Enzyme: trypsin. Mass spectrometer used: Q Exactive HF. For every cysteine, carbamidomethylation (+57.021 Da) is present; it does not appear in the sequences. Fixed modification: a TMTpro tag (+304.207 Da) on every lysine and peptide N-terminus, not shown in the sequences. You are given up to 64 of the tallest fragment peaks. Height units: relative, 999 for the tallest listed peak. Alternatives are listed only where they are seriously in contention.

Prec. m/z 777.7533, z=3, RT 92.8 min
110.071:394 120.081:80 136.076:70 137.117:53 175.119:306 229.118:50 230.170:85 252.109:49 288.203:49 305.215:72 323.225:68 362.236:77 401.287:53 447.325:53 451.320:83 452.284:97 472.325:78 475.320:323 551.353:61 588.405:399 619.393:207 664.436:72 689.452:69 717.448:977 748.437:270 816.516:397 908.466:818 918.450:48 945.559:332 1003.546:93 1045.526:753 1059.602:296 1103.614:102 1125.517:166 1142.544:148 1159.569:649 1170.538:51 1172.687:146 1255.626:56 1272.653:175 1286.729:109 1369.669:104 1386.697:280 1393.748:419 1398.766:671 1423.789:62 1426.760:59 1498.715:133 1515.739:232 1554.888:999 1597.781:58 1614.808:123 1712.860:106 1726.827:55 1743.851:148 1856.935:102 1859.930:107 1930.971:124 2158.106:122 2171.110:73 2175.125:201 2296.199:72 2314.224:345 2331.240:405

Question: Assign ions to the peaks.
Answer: 175.119: y1, 288.203: y2, 401.287: y3, 472.325: y4, 619.393: y5, 748.437: y6, 908.466: y7, 1045.526: y8, 1159.569: y9, 1272.653: y10, 1386.697: y11, 1515.739: y12, 1614.808: y13, 1743.851: y14, 1856.935: y15, 362.236: b1, 475.320: b2, 588.405: b3, 717.448: b4, 816.516: b5, 945.559: b6, 1059.602: b7, 1172.687: b8, 1286.729: b9, 1423.789: b10, 1712.860: b12, 1859.930: b13, 1930.971: b14, 1142.544: y9-NH3, 1255.626: y10-NH3, 1369.669: y11-NH3, 1498.715: y12-NH3, 1597.781: y13-NH3, 1726.827: y14-NH3, 447.325: a2, 689.452: a4, 2331.240: parent, 229.118: int EV, 252.109: int NH, 110.071: imm H, 120.081: imm F, 305.215: tag ion

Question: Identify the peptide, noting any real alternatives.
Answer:
1. GIIEVENLNHCEFALLR, probability 99%

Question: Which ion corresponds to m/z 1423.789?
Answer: m/z 1423.789 corresponds to b10, i.e. the first 10 residues (GIIEVENLNH), charge 1+.